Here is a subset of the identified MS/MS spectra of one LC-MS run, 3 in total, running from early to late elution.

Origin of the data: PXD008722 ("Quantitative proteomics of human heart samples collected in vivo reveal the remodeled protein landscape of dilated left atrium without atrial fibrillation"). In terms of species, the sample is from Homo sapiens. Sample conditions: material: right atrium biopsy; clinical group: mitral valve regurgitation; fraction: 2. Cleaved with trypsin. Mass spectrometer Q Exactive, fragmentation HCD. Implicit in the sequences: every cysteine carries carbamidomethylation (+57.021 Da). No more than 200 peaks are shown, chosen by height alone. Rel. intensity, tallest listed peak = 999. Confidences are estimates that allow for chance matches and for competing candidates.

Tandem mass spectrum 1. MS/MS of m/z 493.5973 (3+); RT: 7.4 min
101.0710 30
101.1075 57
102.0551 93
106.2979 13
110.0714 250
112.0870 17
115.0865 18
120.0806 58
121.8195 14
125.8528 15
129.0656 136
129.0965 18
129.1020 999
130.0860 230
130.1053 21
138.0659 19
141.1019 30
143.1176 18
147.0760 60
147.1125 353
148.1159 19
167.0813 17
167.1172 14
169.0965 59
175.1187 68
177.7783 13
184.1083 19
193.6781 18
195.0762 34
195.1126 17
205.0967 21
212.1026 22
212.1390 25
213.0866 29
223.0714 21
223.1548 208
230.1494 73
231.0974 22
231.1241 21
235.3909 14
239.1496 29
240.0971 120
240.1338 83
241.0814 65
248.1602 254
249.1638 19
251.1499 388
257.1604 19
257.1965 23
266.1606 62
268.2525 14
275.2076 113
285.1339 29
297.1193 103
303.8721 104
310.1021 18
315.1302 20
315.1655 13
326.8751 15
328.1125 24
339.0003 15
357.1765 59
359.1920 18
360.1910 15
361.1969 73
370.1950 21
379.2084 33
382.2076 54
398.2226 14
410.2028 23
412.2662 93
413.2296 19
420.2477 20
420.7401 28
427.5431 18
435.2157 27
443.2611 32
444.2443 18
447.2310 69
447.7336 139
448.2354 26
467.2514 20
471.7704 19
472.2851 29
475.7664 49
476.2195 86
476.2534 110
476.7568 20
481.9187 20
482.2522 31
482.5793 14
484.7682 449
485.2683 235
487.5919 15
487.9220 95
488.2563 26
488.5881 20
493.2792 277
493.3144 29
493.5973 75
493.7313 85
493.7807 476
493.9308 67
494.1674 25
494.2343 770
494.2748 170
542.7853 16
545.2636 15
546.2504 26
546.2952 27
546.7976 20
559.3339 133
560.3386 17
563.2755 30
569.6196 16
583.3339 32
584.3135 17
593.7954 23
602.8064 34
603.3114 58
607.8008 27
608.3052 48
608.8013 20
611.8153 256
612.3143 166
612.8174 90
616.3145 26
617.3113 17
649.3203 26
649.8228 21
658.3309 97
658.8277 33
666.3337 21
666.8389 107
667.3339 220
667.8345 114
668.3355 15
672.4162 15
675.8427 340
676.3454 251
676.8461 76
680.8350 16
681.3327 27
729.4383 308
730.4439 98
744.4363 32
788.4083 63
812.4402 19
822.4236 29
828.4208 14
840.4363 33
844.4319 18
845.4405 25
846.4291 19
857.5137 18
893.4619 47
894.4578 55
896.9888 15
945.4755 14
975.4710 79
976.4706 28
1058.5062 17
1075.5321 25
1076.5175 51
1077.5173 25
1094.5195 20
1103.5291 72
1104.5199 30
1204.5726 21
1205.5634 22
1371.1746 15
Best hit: KQMFRPGKEETK, 0.99
Calculated monoisotopic mass: 1477.7711 Da; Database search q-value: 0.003; Protein: Synaptopodin 2-like protein (SYNPO2L, Q9H987); Species: Homo sapiens
Marked peaks: 129.1020 (y1-H2O); 147.1125 (y1); 675.8427 (y11^2); 611.8153 (y10^2); 248.1602 (y2); 676.3454 (y11^2 13C); 130.0860 (y1-NH3); 667.3339 (y11-NH3^2); 612.3143 (y10^2 13C); 667.8345 (y11-NH3^2 13C); 666.8389 (b11^2); 658.3309 (b11-NH3^2); 487.9220 (precursor-NH3^3); 102.0551 (imm. E); 612.8174 (y10^2 13C2); 240.1338 (b2-NH3); 676.8461 (y11^2 13C2); 493.5973 (precursor^3); 230.1494 (y2-H2O); 493.9308 (precursor^3 13C); 120.0806 (b2-H2O^2); 101.1075 (a1); 602.8064 (y10-H2O^2); 658.8277 (b11-NH3^2 13C); 563.2755 (QMFR internal); 101.0710 (imm. Q); 239.1496 (b2-H2O); 607.8008 (b10-NH3^2); 546.2952 (y9^2); 435.2157 (MFR internal); 488.2563 (precursor-NH3^3 13C); 616.3145 (b10^2); 845.4405 (b7); 130.1053 (y1-H2O 13C); 488.5881 (precursor-NH3^3 13C2); 546.7976 (y9^2 13C); 148.1159 (y1 13C); 257.1604 (b2); 249.1638 (y2 13C); 359.1920 (y3-H2O); 112.0870 (imm. R-NH3); 542.7853 (b9-H2O^2); 668.3355 (y11-NH3^2 13C2); 487.5919 (precursor-H2O^3); 828.4208 (b7-NH3); 315.1655 (GKE internal)
Likely co-fragmented peptide: EQGLFHKK (2+), giving 275.2076 (y2); 315.1302 (b3); 412.2662 (y3); 559.3339 (y4); 672.4162 (y5); 729.4383 (y6); 840.4363 (b7)

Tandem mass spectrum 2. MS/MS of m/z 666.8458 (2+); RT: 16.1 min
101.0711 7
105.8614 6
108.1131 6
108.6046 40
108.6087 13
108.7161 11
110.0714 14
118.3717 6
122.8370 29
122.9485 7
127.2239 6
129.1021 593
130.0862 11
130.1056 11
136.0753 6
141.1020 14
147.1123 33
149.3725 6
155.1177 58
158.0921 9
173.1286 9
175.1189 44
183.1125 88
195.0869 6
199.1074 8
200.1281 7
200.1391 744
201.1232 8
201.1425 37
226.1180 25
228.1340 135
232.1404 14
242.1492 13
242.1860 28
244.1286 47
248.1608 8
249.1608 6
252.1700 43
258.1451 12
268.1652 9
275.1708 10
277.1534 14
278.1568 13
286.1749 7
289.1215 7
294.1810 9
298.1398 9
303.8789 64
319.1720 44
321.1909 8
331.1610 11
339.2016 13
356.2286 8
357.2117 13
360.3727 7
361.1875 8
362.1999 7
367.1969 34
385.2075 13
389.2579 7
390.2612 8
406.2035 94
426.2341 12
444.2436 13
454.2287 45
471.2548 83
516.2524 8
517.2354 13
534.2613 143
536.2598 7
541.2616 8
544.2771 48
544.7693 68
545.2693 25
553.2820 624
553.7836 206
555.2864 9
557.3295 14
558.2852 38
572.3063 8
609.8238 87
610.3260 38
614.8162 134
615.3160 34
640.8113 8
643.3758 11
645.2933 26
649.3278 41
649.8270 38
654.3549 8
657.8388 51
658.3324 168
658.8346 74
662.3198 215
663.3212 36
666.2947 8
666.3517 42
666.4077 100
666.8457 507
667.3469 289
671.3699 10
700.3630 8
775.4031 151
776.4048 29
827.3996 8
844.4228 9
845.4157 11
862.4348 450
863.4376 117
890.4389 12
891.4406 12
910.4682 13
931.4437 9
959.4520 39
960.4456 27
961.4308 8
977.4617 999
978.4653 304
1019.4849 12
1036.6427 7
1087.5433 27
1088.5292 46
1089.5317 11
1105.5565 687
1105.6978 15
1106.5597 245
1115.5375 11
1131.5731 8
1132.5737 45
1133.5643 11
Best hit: NIKDSLQQSSGR, 0.99
Calculated monoisotopic mass: 1331.6793 Da; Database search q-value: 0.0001; Protein: Dystrophin (DMD, P11532); Species: Homo sapiens
Marked peaks: 977.4617 (y9); 200.1391 (a2); 1105.5565 (y10); 553.2820 (y10^2); 666.8457 (precursor^2); 862.4348 (y8); 978.4653 (y9 13C); 667.3469 (precursor^2 13C); 1106.5597 (y10 13C); 662.3198 (y6); 553.7836 (y10^2 13C); 658.3324 (precursor-NH3^2); 775.4031 (y7); 534.2613 (y5); 228.1340 (b2); 863.4376 (y8 13C); 406.2035 (y4); 183.1125 (SL-H2O internal); 609.8238 (y11^2); 471.2548 (b4); 658.8346 (precursor-NH3^2 13C); 544.7693 (y10-NH3^2); 657.8388 (precursor-H2O^2); 544.2771 (y10-H2O^2); 244.1286 (KD internal); 1088.5292 (y10-NH3); 454.2287 (b4-NH3); 175.1189 (y1); 319.1720 (y3); 959.4520 (y9-H2O); 558.2852 (b5); 610.3260 (y11^2 13C); 201.1425 (a2 13C); 663.3212 (y6 13C); 776.4048 (y7 13C); 242.1860 (IK internal); 1087.5433 (y10-H2O); 645.2933 (y6-NH3); 545.2693 (y10-NH3^2 13C); 232.1404 (y2); 910.4682 (b8-NH3); 517.2354 (y5-NH3); 242.1492 (LQ internal); 339.2016 (b3-NH3); 444.2436 (IKDS internal); 357.2117 (IKD internal); 331.1610 (KDS internal); 643.3758 (a6); 845.4157 (y8-NH3); 1089.5317 (y10-NH3 13C); 671.3699 (b6); 173.1286 (SL-CO internal); 844.4228 (y8-H2O); 158.0921 (y1-NH3); 201.1232 (SL internal); 516.2524 (y5-H2O); 541.2616 (b5-NH3); 356.2286 (b3); 101.0711 (imm. Q)

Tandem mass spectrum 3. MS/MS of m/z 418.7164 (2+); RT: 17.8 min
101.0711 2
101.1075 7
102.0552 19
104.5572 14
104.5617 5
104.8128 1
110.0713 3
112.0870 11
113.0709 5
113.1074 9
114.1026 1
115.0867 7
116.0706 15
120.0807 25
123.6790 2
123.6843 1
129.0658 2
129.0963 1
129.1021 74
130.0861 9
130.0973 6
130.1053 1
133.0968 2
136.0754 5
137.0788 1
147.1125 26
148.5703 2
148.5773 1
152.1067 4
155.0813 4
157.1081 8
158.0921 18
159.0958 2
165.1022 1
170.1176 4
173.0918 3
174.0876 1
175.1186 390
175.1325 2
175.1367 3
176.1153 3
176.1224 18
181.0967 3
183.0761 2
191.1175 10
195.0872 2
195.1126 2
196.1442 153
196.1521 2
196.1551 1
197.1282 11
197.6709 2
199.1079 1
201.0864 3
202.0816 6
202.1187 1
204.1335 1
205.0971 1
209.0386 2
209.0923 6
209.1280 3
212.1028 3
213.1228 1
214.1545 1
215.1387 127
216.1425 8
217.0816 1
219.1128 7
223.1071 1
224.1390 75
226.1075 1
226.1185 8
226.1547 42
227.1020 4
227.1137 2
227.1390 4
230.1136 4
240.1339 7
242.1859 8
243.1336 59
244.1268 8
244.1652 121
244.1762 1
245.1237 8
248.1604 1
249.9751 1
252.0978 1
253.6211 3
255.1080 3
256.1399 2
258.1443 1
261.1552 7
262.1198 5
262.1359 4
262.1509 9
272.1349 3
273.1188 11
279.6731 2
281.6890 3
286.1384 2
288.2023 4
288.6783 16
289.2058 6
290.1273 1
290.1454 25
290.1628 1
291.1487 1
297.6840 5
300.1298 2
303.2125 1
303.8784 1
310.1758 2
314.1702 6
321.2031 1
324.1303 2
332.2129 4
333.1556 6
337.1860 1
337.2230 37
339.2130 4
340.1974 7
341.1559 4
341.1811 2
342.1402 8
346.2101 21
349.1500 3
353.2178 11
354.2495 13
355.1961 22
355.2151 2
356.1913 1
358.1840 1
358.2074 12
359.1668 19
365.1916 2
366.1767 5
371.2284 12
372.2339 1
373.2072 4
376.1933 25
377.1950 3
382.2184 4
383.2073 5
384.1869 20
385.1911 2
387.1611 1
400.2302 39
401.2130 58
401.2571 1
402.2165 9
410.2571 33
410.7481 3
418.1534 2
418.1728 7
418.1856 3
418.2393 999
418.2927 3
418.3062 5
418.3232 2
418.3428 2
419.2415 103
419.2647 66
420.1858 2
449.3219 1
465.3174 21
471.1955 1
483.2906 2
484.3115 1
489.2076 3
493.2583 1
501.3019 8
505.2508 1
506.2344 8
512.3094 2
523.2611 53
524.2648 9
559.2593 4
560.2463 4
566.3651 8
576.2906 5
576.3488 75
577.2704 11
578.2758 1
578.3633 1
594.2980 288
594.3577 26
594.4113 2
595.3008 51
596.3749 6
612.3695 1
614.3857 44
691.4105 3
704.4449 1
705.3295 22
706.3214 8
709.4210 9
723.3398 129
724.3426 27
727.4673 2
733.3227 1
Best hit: LEAFNSR, 0.95
Calculated monoisotopic mass: 835.4188 Da; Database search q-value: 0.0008
Marked peaks: 175.1186 (y1); 594.2980 (y5); 723.3398 (y6); 215.1387 (a2); 243.1336 (b2); 523.2611 (y4); 595.3008 (y5 13C); 724.3426 (y6 13C); 376.1933 (y3); 120.0807 (imm. F); 705.3295 (y6-H2O); 102.0552 (imm. E); 359.1668 (y3-NH3); 158.0921 (y1-NH3); 577.2704 (y5-NH3); 112.0870 (imm. R-NH3); 191.1175 (AF-CO internal); 262.1509 (y2); 524.2648 (y4 13C); 157.1081 (y1-H2O); 506.2344 (y4-NH3); 216.1425 (a2 13C); 245.1237 (y2-NH3); 219.1128 (AF internal); 314.1702 (b3); 333.1556 (AFN internal); 202.0816 (NS internal); 576.2906 (y5-H2O); 262.1198 (FN internal); 262.1359 (y4^2); 377.1950 (y3 13C); 349.1500 (FNS internal); 253.6211 (y4-NH3^2); 201.0864 (EA internal); 173.0918 (EA-CO internal); 183.0761 (EA-H2O internal); 159.0958 (y1-NH3 13C); 420.1858 (AFNS internal); 358.1840 (y3-H2O); 174.0876 (NS-CO internal); 578.2758 (y5-NH3 13C); 505.2508 (y4-H2O)